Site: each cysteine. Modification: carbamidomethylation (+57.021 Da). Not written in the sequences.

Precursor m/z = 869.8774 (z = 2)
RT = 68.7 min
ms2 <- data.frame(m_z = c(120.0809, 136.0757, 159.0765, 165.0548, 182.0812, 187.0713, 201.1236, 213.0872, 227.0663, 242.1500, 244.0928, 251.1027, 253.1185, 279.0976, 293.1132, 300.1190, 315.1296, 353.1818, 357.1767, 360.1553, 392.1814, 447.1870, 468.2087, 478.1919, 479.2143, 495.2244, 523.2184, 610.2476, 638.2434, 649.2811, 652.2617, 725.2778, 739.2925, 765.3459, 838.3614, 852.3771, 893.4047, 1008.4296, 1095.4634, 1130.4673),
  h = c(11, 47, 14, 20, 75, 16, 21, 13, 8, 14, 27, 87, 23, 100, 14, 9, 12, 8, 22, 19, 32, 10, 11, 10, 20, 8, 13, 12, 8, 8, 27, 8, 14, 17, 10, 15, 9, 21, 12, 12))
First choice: DYISPDFYELQDAY [99%]
Mods: none
Intensity explained: 81%
Bonds covered: 7 of 13
Protein: NAD(P)H-quinone oxidoreductase subunit J (ndhJ, P19125)
Protein positions: 166-179
Stretches of unproven order: D1-Y2, P5-F7, Y8-E9, L10-D12
Marked peaks:
immonium F 120.0809
immonium Y 136.0757
internal DA-CO 159.0765
y1 182.0812
internal DA 187.0713
internal IS 201.1236
internal PD 213.0872
internal LQ 242.1500
internal QD 244.0928
a2 251.1027
y2 253.1185
b2 279.0976
internal YE 293.1132
internal SPD 300.1190
internal QDA 315.1296
internal LQD 357.1767
internal PDF 360.1553
b3 392.1814
internal SPDF 447.1870
y4-H2O 478.1919
b4 479.2143
internal PDFY 523.2184
internal PDFYE 652.2617
internal PDFYEL 765.3459
b7 838.3614
b9 1130.4673

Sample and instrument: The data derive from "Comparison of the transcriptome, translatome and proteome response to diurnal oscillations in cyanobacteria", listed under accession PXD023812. Organism: Synechocystis sp. PCC 6803 substr. GT-I. Conditions of this sample: strain: PCC 6803 substrain GT-I; material: cells; medium: BG-11; setting: turbidostat photobioreactor, artificial day-night light regime, 7% CO2. The proteins were cleaved with trypsin. Fragmentation by HCD; spectra measured on Q Exactive HF.